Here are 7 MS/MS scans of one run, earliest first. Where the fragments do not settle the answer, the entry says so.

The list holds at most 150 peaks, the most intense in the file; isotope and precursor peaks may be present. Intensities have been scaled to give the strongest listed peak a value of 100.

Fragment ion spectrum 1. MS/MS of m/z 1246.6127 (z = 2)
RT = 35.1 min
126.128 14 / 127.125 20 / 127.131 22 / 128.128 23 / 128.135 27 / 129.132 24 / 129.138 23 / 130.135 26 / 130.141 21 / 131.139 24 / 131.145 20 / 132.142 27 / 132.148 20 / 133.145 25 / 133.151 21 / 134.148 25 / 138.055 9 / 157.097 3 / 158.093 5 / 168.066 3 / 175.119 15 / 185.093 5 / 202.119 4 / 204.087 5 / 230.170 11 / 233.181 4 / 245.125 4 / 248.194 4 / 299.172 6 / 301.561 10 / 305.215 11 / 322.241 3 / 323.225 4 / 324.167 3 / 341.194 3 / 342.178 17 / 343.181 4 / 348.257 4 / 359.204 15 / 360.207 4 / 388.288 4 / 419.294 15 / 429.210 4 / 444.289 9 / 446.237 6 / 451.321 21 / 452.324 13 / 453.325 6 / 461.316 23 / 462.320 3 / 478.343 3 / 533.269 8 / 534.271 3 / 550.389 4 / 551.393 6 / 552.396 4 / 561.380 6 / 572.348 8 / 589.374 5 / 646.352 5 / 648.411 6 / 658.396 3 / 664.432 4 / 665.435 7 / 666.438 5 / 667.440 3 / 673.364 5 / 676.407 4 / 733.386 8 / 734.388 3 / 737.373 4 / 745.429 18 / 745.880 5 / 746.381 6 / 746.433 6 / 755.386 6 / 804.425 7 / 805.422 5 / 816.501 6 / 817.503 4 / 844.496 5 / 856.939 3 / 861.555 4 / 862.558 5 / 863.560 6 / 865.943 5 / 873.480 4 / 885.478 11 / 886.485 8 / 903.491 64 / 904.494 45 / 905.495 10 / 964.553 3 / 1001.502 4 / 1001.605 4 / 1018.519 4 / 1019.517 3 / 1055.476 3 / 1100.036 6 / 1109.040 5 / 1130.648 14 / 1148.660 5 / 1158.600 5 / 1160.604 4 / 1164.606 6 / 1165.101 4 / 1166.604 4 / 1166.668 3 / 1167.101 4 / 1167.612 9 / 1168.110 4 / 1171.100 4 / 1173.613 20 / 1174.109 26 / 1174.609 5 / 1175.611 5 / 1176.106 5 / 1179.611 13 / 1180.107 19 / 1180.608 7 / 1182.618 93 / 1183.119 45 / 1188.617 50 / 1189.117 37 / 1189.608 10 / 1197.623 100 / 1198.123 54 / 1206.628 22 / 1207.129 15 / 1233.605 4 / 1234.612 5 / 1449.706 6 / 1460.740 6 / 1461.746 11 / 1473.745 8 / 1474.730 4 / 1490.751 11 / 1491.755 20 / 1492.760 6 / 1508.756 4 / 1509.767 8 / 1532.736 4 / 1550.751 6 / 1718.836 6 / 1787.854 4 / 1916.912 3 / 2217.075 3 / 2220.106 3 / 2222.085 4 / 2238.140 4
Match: [TMTpro]-RQSS[Phospho]VTSQSQDVASLSSPSR as its M+1 isotope
Chance of being right: 70%
Not ruled out: [TMTpro]-RQS[Phospho]SVTSQSQDVASLSSPSR as its M+1 isotope (10%); [TMTpro]-RQSSVTS[Phospho]QSQDVASLSSPSR as its M+1 isotope (5%); [TMTpro]-RQSS[Phospho]VTSQ[Deamidated]SQDVASLSSPSR (5%)
Peak identities for the leading candidate:
126.128 reporter
127.125 reporter
127.131 reporter
128.128 reporter
128.135 reporter
129.132 reporter
129.138 reporter
130.135 reporter
130.141 reporter
131.139 reporter
131.145 reporter
132.142 reporter
132.148 reporter
133.145 reporter
133.151 reporter
134.148 reporter
158.093 y1-NH3
175.119 y1
245.125 y2-NH3
305.215 cleaved tag
341.194 y3-H2O
342.178 y3-NH3
343.181 y3-NH3 13C
359.204 y3
360.207 y3 13C
429.210 y4-NH3
446.237 y4
461.316 b1
462.320 b1 13C
533.269 y5
534.271 y5 13C
561.380 a2
572.348 b2-NH3
589.374 b2
646.352 y6
648.411 a3
658.396 b3-H2O
676.407 b3
733.386 y7
734.388 y7 13C
745.429 b4-H3PO4
745.880 b11-H3PO4++
746.381 b11-H3PO4++ 13C
746.433 b4-H3PO4 13C
804.425 y8
805.422 y8 13C
844.496 b5-H3PO4
885.478 y9-H2O
886.485 y9-H2O 13C
903.491 y9
904.494 y9 13C
905.495 y9 13C2
1018.519 y10
1019.517 y10 13C
1233.605 y12
1234.612 y12 13C
1490.751 b11-H3PO4
1491.755 b11-H3PO4 13C
1492.760 b11-H3PO4 13C2

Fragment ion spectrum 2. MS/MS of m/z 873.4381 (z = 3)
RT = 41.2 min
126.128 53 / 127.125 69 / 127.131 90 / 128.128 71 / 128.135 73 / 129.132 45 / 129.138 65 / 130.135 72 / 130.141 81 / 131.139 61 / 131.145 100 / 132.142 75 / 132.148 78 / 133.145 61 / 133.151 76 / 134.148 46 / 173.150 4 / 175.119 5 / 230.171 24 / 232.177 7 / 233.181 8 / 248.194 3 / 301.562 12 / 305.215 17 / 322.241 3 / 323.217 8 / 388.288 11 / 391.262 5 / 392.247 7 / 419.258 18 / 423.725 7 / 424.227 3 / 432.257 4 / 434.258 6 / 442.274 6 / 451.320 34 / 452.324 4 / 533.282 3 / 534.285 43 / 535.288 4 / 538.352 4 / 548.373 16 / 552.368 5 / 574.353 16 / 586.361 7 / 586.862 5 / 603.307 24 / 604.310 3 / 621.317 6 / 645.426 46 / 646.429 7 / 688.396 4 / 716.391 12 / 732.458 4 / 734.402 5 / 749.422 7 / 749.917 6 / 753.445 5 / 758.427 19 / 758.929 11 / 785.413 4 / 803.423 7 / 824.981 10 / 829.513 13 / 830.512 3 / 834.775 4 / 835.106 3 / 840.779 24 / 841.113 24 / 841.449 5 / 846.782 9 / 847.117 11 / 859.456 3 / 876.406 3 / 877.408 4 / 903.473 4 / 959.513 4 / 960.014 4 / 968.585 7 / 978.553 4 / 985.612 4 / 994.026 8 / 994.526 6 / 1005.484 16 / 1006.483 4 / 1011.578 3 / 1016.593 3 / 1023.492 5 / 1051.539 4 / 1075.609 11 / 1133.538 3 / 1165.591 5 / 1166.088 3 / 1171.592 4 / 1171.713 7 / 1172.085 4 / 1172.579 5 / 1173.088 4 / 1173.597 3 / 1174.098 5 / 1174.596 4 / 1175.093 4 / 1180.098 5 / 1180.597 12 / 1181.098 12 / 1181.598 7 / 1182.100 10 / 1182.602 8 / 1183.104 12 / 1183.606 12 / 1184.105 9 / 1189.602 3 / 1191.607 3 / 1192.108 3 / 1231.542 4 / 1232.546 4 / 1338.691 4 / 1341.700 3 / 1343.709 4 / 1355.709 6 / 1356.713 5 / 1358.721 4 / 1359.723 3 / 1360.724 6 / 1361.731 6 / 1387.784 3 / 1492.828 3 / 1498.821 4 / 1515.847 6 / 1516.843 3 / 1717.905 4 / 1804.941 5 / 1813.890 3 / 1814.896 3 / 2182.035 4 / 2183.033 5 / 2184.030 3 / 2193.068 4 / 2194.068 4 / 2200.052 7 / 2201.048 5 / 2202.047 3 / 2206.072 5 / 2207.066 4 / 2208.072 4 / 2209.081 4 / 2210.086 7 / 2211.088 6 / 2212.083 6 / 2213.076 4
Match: [TMTpro]-NDSLS[Phospho]SDQSESVRPSPPK[TMTpro]
Chance of being right: 85%
Not ruled out: [TMTpro]-NDS[Phospho]LSSDQSESVRPSPPK[TMTpro] (15%)
Molecular formula: C94[13C]14H179N26[15N]4O42P; Bonds covered: 14 of 17
Peak identities for the leading candidate:
126.128 reporter
127.125 reporter
127.131 reporter
128.128 reporter
128.135 reporter
129.132 reporter
129.138 reporter
130.135 reporter
130.141 reporter
131.139 reporter
131.145 reporter
132.142 reporter
132.148 reporter
133.145 reporter
133.151 reporter
134.148 reporter
305.215 cleaved tag
323.217 y3++
391.262 a1
419.258 b1
451.320 y1
452.324 y1 13C
534.285 b2
535.288 b2 13C
548.373 y2
586.361 y8++
586.862 y8++ 13C
603.307 b3-H2O
604.310 b3-H2O 13C
621.317 b3
645.426 y3
646.429 y3 13C
716.391 b4-H2O
732.458 y4
734.402 b4
749.422 y11-H2O++
749.917 y11-H2O++ 13C
758.427 y11++
758.929 y11++ 13C
803.423 b5-H3PO4
829.513 y5
830.512 y5 13C
840.779 prec-H3PO4+++
841.113 prec-H3PO4+++ 13C
841.449 prec-H3PO4+++ 13C2
859.456 y13++
968.585 y6-NH3
985.612 y6
994.026 y16-H3PO4++
994.526 y16-H3PO4++ 13C
1005.484 b7-H3PO4
1006.483 b7-H3PO4 13C
1051.539 y17-H3PO4++
1133.538 b8-H3PO4
1171.713 y8
1387.784 y10
1498.821 y11-NH3
1515.847 y11
1516.843 y11 13C
1717.905 y13
2182.035 y17-H2O
2183.033 y17-H2O 13C
2184.030 y17-H2O 13C2
2200.052 y17
2201.048 y17 13C
2202.047 y17 13C2

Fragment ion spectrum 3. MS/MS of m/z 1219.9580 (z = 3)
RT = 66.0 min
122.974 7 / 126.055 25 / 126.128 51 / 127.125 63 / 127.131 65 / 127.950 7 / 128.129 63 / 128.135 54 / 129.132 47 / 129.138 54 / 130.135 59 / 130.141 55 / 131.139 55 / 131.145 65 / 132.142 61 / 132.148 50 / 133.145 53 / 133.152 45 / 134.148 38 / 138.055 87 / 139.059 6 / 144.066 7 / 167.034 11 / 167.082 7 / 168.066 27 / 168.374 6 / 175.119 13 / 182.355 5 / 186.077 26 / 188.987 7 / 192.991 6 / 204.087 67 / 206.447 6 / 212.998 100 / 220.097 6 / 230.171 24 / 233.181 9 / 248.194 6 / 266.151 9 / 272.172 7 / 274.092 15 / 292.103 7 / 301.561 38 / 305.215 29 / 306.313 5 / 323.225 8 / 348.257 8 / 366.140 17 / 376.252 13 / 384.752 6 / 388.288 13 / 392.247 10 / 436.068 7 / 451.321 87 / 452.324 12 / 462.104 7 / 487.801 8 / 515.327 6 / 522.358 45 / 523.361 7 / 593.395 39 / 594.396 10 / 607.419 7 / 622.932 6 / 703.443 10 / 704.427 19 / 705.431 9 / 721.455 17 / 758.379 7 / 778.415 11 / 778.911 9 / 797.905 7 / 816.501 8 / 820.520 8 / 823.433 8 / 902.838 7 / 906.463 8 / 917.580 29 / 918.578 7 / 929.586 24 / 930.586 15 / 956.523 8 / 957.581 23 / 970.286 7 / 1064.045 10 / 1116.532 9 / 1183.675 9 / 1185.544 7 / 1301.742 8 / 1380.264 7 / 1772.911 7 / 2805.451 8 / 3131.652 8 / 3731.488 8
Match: [TMTpro]-ARPSQLPEQSSSAQQNGSVSDIS[Phospho]PVQAAK[TMTpro] as its M+2 isotope
Chance of being right: 70%
Not ruled out: [TMTpro]-ARPSQLPEQSSSAQQNGSVS[Phospho]DISPVQAAK[TMTpro] as its M+2 isotope (15%)
Peak identities for the leading candidate:
126.128 reporter
127.125 reporter
127.131 reporter
128.129 reporter
128.135 reporter
129.132 reporter
129.138 reporter
130.135 reporter
130.141 reporter
131.139 reporter
131.145 reporter
132.142 reporter
132.148 reporter
133.145 reporter
133.152 reporter
134.148 reporter
305.215 cleaved tag
348.257 a1
376.252 b1
451.321 y1
452.324 y1 13C
515.327 b2-NH3
522.358 y2
523.361 y2 13C
593.395 y3
594.396 y3 13C
703.443 y4-H2O
704.427 y4-NH3
705.431 y4-NH3 13C
721.455 y4
820.520 y5
917.580 y6
918.578 y6 13C
929.586 a6
930.586 a6 13C
957.581 b6
1183.675 b8
1301.742 y10-H3PO4

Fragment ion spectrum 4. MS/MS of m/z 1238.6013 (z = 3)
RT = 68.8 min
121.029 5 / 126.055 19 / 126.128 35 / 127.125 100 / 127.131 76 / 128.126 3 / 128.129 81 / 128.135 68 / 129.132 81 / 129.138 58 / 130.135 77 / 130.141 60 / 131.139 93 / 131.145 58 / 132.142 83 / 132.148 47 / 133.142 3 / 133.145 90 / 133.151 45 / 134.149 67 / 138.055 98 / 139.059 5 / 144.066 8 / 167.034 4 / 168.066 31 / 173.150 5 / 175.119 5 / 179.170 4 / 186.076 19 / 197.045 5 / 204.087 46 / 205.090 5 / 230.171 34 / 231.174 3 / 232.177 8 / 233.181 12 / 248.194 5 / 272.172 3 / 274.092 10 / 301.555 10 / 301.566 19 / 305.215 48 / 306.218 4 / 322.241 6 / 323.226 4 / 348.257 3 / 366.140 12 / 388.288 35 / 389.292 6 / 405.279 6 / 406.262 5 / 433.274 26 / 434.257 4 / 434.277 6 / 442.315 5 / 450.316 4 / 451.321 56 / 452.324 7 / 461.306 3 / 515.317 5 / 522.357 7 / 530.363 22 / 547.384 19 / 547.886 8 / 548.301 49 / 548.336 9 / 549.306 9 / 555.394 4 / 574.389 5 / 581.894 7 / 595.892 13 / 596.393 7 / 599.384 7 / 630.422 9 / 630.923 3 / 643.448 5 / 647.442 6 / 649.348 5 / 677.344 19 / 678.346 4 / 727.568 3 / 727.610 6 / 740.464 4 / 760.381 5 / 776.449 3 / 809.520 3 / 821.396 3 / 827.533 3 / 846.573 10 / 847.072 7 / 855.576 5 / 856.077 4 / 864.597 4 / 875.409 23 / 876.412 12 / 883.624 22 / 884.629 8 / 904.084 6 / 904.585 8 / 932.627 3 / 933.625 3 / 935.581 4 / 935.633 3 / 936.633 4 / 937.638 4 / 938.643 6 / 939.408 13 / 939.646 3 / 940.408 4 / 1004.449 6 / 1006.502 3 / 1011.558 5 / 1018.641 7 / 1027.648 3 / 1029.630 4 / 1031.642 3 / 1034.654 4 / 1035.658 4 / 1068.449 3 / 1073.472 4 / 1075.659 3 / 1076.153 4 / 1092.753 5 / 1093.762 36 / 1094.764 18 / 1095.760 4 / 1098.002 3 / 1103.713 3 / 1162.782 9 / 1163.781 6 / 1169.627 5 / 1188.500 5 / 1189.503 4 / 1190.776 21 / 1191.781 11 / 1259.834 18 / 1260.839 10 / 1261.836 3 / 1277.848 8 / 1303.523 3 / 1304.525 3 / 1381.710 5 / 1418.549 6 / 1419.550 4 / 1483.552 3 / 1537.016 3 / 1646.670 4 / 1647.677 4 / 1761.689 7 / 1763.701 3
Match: [TMTpro]-QDEM[Oxidation]DES[Phospho]DDDLDDK[TMTpro]PS[Phospho]PIK[TMTpro]K[TMTpro] as its M+1 isotope
Chance of being right: 99%
Molecular formula: C126[13C]28H252N28[15N]8O61P2S; Bonds covered: 8 of 19
Peak identities:
126.128 reporter
127.125 reporter
127.131 reporter
128.126 reporter
128.129 reporter
128.135 reporter
129.132 reporter
129.138 reporter
130.135 reporter
130.141 reporter
131.139 reporter
131.145 reporter
132.142 reporter
132.148 reporter
133.142 reporter
133.145 reporter
133.151 reporter
134.149 reporter
305.215 cleaved tag
306.218 cleaved tag 13C
405.279 a1
433.274 b1
434.277 b1 13C
442.315 y2++
451.321 y1
452.324 y1 13C
547.384 y4++
547.886 y4++ 13C
548.301 b2
549.306 b2 13C
581.894 y5-H3PO4++
630.422 y6-H3PO4++
630.923 y6-H3PO4++ 13C
643.448 internal PIK[TMTpro]
649.348 a3
677.344 b3
678.346 b3 13C
760.381 b4-CH4SO
776.449 internal LDDK[TMTpro]
846.573 y7-H3PO4++
847.072 y7-H3PO4++ 13C
875.409 b5-CH4SO
876.412 b5-CH4SO 13C
883.624 y2
884.629 y2 13C
904.084 y8-H3PO4++
904.585 y8-H3PO4++ 13C
939.408 b5
940.408 b5 13C
1004.449 b6-CH4SO
1068.449 b6
1075.659 y11-H3PO4++
1076.153 y11-H3PO4++ 13C
1093.762 y4
1094.764 y4 13C
1095.760 y4 13C2
1162.782 y5-H3PO4
1163.781 y5-H3PO4 13C
1259.834 y6-H3PO4
1260.839 y6-H3PO4 13C
1261.836 y6-H3PO4 13C2

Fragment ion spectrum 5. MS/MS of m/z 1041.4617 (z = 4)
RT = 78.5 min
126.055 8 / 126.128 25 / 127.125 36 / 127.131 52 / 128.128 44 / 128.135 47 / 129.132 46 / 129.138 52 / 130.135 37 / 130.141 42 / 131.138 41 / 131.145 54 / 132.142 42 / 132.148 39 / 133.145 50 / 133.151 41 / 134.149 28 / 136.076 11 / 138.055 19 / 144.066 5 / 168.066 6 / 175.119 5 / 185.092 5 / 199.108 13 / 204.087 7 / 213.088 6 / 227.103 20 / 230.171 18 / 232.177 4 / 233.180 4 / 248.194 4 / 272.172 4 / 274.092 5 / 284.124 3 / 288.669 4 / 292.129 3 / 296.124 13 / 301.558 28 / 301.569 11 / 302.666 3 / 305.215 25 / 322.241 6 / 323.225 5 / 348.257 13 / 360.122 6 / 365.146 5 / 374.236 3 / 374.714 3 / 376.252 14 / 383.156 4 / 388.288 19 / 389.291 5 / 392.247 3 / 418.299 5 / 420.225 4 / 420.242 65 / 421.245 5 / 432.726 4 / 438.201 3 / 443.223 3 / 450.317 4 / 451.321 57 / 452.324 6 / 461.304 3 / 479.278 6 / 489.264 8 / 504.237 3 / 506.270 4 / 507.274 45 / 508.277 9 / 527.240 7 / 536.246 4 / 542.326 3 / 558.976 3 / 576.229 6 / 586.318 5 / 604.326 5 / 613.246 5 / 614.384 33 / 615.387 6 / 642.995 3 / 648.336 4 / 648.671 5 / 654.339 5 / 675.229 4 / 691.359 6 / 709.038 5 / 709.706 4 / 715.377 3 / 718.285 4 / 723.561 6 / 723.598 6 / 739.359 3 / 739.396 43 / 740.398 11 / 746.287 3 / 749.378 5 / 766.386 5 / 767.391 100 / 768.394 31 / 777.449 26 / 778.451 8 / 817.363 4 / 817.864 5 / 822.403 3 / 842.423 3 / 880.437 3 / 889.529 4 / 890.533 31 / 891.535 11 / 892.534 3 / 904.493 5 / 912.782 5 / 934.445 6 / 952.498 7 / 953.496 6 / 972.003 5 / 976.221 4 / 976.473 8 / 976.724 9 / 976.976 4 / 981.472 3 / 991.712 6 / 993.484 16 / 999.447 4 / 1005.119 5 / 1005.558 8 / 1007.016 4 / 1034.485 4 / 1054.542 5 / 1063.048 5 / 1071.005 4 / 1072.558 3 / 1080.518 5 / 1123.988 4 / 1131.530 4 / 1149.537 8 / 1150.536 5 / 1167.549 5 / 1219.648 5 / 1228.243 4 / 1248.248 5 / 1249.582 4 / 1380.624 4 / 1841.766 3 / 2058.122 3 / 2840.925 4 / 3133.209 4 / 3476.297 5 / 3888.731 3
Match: [TMTpro]-DSPYPESSPDM[Oxidation]AEDLS[Phospho]PSRRS[Phospho]ENEDIYYK[TMTpro] as its M+1 isotope
Chance of being right: 40%
Not ruled out: [TMTpro]-DSPYPESSPDM[Oxidation]AEDLS[Phospho]PS[Phospho]RRSENEDIYYK[TMTpro] as its M+1 isotope (40%)
Peak identities for the leading candidate:
126.128 reporter
127.125 reporter
127.131 reporter
128.128 reporter
128.135 reporter
129.132 reporter
129.138 reporter
130.135 reporter
130.141 reporter
131.138 reporter
131.145 reporter
132.142 reporter
132.148 reporter
133.145 reporter
133.151 reporter
134.149 reporter
136.076 imm(Y)
185.092 internal SP
199.108 internal PE-CO
213.088 internal PD
227.103 internal PE
305.215 cleaved tag
360.122 internal PDM[Oxidation]
392.247 a1
420.242 b1
421.245 b1 13C
451.321 y1
452.324 y1 13C
479.278 a2
489.264 b2-H2O
507.274 b2
508.277 b2 13C
586.318 b3-H2O
604.326 b3
613.246 internal PESSPD
614.384 y2
615.387 y2 13C
675.229 internal PDM[Oxidation]AED
739.396 a4
740.398 a4 13C
749.378 b4-H2O
767.391 b4
768.394 b4 13C
777.449 y3
778.451 y3 13C
890.533 y4
891.535 y4 13C
892.534 y4 13C2
972.003 y13-H3PO4++
993.484 b6
1005.558 y5
1080.518 b7
1149.537 b8-H2O
1150.536 b8-H2O 13C
1167.549 b8
1841.766 b14

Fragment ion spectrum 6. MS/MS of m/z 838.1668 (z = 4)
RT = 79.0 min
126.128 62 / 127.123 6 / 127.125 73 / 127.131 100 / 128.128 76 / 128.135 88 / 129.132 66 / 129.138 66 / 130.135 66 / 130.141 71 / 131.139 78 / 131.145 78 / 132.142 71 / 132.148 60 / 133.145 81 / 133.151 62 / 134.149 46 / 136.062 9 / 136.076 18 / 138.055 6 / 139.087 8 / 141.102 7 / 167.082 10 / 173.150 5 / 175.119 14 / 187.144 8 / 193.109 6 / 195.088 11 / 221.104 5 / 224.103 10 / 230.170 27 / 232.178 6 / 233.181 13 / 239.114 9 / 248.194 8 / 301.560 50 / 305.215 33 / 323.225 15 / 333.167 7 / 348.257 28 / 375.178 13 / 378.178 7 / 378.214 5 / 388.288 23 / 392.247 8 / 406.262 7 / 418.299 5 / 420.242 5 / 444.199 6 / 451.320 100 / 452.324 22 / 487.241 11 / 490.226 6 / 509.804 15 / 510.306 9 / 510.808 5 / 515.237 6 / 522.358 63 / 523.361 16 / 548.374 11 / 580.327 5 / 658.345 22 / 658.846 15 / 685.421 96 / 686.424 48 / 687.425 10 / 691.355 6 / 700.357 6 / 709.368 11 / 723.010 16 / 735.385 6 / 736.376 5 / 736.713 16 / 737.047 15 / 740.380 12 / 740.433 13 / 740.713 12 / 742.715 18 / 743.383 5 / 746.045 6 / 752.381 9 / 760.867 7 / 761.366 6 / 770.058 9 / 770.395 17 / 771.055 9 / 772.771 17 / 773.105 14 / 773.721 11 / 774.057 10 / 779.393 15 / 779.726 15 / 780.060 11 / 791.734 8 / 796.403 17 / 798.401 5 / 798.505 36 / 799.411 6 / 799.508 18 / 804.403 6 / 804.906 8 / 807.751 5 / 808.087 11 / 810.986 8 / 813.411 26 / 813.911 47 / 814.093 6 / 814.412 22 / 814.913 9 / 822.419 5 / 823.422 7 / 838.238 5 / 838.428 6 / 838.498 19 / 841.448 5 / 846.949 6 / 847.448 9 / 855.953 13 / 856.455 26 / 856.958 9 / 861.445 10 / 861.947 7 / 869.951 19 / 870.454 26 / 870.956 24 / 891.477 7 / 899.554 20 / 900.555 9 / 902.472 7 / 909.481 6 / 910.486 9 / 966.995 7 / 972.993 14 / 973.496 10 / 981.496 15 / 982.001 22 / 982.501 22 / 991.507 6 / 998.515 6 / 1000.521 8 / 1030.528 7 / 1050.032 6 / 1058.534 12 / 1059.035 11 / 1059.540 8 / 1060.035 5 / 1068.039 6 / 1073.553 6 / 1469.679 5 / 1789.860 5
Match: [TMTpro]-TSSESIYSRPGSS[Phospho]IPGS[Phospho]PGHTIYAK[TMTpro] as its M+2 isotope
Chance of being right: 75%
Not ruled out: [TMTpro]-TSSESIYSRPGS[Phospho]SIPGS[Phospho]PGHTIYAK[TMTpro] as its M+2 isotope (20%)
Peak identities for the leading candidate:
126.128 reporter
127.123 reporter
127.125 reporter
127.131 reporter
128.128 reporter
128.135 reporter
129.132 reporter
129.138 reporter
130.135 reporter
130.141 reporter
131.139 reporter
131.145 reporter
132.142 reporter
132.148 reporter
133.145 reporter
133.151 reporter
134.149 reporter
136.076 imm(Y)
305.215 cleaved tag
406.262 b1
451.320 y1
452.324 y1 13C
509.804 y6-H2O++
510.306 y6-H2O++ 13C
510.808 y6-H2O++ 13C2
522.358 y2
523.361 y2 13C
580.327 b3
658.345 b9++
658.846 b9++ 13C
685.421 y3
686.424 y3 13C
687.425 y3 13C2
691.355 b4-H2O
709.368 b4
735.385 b11++
796.403 b5
798.505 y4
799.508 y4 13C
813.411 b13-H3PO4++
813.911 b13-H3PO4++ 13C
814.412 b13-H3PO4++ 13C2
814.913 b13-H3PO4++ 13C3
869.951 b14-H3PO4++
870.454 b14-H3PO4++ 13C
870.956 b14-H3PO4++ 13C2
891.477 b6-H2O
899.554 y5
900.555 y5 13C
909.481 b6
910.486 b6 13C

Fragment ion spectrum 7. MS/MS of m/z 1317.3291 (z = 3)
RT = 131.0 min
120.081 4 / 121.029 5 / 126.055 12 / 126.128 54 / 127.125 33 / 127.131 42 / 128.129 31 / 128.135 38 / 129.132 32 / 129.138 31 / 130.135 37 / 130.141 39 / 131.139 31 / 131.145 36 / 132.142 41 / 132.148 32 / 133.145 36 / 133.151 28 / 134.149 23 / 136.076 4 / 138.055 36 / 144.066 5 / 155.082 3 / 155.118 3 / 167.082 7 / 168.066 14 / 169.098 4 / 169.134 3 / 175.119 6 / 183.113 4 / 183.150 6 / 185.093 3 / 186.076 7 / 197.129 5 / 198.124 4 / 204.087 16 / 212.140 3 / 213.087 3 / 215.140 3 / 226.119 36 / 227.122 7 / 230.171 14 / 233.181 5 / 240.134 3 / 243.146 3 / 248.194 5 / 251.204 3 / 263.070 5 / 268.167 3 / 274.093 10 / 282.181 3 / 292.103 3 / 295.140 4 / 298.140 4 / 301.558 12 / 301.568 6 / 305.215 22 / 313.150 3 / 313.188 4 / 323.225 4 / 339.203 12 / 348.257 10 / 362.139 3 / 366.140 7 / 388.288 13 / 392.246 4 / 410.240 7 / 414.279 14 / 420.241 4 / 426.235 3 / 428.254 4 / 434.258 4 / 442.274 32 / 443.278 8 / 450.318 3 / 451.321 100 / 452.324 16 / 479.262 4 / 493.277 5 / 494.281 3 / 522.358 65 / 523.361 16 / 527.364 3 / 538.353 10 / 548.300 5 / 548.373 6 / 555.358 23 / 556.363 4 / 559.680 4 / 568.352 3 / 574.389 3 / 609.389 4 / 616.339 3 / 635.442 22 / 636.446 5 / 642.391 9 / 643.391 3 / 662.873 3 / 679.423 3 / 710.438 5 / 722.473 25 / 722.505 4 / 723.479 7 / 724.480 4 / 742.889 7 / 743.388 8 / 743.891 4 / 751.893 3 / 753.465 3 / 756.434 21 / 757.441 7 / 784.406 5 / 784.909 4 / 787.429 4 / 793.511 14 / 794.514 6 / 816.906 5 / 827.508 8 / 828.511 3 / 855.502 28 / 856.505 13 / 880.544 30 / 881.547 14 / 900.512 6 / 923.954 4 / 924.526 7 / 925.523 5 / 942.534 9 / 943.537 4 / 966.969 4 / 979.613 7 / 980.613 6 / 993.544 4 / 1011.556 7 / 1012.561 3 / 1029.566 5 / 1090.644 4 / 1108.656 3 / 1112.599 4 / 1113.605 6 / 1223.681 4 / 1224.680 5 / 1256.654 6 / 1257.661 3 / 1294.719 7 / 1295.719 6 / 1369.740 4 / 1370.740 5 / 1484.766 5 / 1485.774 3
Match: [TMTpro]-HLSNVSSTGSIDM[Oxidation]VDS[Phospho]PQ[Deamidated]LATLADEVSASLAK[TMTpro] as its M+1 isotope
Chance of being right: 35%
Not ruled out: [TMTpro]-HLSNVSSTGSIDM[Oxidation]VDS[Phospho]PQLATLADEVSASLAK[TMTpro] as its M+2 isotope (30%); [TMTpro]-HLSNVSSTGS[Phospho]IDM[Oxidation]VDSPQLATLADEVSASLAK[TMTpro] as its M+2 isotope (15%); [TMTpro]-HLSNVSST[Phospho]GSIDM[Oxidation]VDSPQLATLADEVSASLAK[TMTpro] as its M+2 isotope (10%)
Peak identities for the leading candidate:
126.128 reporter
127.125 reporter
127.131 reporter
128.129 reporter
128.135 reporter
129.132 reporter
129.138 reporter
130.135 reporter
130.141 reporter
131.139 reporter
131.145 reporter
132.142 reporter
132.148 reporter
133.145 reporter
133.151 reporter
134.149 reporter
197.129 internal TL-H2O
215.140 internal TL
263.070 internal DM[Oxidation]
305.215 cleaved tag
362.139 internal DM[Oxidation]V
414.279 a1
428.254 b5++
442.274 b1
443.278 b1 13C
451.321 y1
452.324 y1 13C
522.358 y2
523.361 y2 13C
527.364 a2
555.358 b2
556.363 b2 13C
635.442 y3
636.446 y3 13C
642.391 b3
643.391 b3 13C
722.473 y4
723.479 y4 13C
724.480 y4 13C2
742.889 b12-H2O++
743.388 b12-H2O++ 13C
743.891 b12-H2O++ 13C2
751.893 b12++
756.434 b4
757.441 b4 13C
793.511 y5
794.514 y5 13C
827.508 a5
828.511 a5 13C
855.502 b5
856.505 b5 13C
880.544 y6
881.547 y6 13C
923.954 b15-NH3++
924.526 b6-H2O
925.523 b6-H2O 13C
942.534 b6
943.537 b6 13C
966.969 b16-H3PO4++
979.613 y7
980.613 y7 13C
1011.556 b7-H2O
1012.561 b7-H2O 13C
1029.566 b7
1090.644 y8-H2O
1108.656 y8
1112.599 b8-H2O
1113.605 b8-H2O 13C
1223.681 y9
1224.680 y9 13C
1256.654 b10-H2O
1257.661 b10-H2O 13C
1294.719 y10
1295.719 y10 13C
1369.740 b11-H2O
1370.740 b11-H2O 13C
1484.766 b12-H2O
1485.774 b12-H2O 13C

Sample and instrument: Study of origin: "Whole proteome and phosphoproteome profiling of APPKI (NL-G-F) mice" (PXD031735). The material is from Mus musculus. Experimental condition: material: brain. The digesting enzyme was trypsin. Peptides were fragmented with HCD and the spectra were recorded on Q Exactive HF.